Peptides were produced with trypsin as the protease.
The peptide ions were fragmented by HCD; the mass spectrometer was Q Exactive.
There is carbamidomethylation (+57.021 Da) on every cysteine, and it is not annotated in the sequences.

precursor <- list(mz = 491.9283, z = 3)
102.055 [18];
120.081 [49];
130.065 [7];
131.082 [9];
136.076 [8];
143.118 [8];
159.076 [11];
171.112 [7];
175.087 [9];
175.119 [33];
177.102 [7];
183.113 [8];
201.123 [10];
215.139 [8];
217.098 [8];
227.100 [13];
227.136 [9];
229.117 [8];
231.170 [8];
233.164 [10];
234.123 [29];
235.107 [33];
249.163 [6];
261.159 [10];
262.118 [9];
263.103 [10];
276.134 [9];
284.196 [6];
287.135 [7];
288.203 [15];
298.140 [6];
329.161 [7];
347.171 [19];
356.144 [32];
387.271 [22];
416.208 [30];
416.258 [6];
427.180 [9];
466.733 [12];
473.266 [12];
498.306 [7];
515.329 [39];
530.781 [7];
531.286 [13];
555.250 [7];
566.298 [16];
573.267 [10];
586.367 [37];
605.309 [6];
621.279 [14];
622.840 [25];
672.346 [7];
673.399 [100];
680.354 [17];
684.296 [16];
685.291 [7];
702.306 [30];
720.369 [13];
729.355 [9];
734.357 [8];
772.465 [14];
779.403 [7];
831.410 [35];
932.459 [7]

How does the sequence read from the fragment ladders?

The precursor ion at m/z 491.9283 carries charge 3+, so its neutral mass is 1472.763 Da.

y series, reading in from the C-terminus, initial value water plus a proton (19.018):
y1 175.119: +156.101 = R
y2 288.203: +113.084 = L/I
y3 387.271: +99.068 = V
y4 515.329: +128.058 = Q
y5 586.367: +71.038 = A
y6 673.399: +87.032 = S
y7 772.465: +99.066 = V
Mass difference, last y ion to MH+: 701.31 = an open gap

b series, read from the N-terminus, starting from a proton (1.007):
b2 276.134: +275.127 = tentatively F + Q, or K + M(+15.99), order unknown
b3 347.171: +71.037 = A
b5 573.267: +226.096 = tentatively E + P, order unknown
b6 702.306: +129.039 = E

Sequence with mass gaps: <gap 275.127>A<gap 226.096>EVSAQVLR. Read L as L or I.

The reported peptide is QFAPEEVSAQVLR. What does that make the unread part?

275.127 = QF (calculated 275.127)
226.096 = PE (calculated 226.095)
The peptide's calculated mass is 1472.762 Da.

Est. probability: 99%
Assignments:
y1 175.119
y2 288.203
y3 387.271
y4 515.329
y5 586.367
y6 673.399
y7 772.465
b2 276.134
b3 347.171
b5 573.267
b6 702.306
y4-NH3 498.306
b3-H2O 329.161
b5-H2O 555.250
b6-H2O 684.296
SA-CO internal 131.082
SA internal 159.076
EV-CO internal 201.123
EV internal 229.117
SAQ internal 287.135
APE internal 298.140
PEE internal 356.144
APEE internal 427.180
imm. E 102.055
imm. F 120.081